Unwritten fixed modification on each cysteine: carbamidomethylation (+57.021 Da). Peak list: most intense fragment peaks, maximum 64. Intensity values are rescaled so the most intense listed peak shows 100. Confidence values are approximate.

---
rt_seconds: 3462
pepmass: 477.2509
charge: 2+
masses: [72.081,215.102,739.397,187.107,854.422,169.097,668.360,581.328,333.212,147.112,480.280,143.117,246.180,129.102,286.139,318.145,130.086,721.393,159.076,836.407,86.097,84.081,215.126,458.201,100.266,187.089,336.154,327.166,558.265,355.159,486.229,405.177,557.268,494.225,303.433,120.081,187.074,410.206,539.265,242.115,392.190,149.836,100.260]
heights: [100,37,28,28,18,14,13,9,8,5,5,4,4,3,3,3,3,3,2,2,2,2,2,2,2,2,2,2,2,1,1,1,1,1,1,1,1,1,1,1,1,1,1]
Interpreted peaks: 147.112 [y1]; 246.180 [y2]; 333.212 [y3]; 480.280 [y4]; 581.328 [y5]; 668.360 [y6]; 739.397 [y7]; 854.422 [y8]; 215.102 [b2]; 286.139 [b3]; 129.102 [y1-H2O]; 130.086 [y1-NH3]; 721.393 [y7-H2O]; 836.407 [y8-H2O]; 355.159 [b4-H2O]; 187.107 [a2]; 159.076 [AS internal]; 318.145 [STF-H2O internal]; 336.154 [STF internal]; 72.081 [immonium V]; 84.081 [immonium K-NH3]; 120.081 [immonium F]
Peptide: VDASTFSVK - secure
Intensity explained: 86%
Backbone bonds with an ion: 8 of 8
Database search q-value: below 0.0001
Taxon: Bacillus atrophaeus
Stretches of unproven order: none

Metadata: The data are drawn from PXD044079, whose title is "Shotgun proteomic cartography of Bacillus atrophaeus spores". Species: Bacillus atrophaeus ATCC 9372. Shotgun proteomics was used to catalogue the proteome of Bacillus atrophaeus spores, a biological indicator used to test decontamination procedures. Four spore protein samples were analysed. Sample conditions: strain: ATCC 9372; material: spores; extract: SDS-PAGE single band, trypsin digest. Digestion: trypsin. The data come from Q Exactive HF.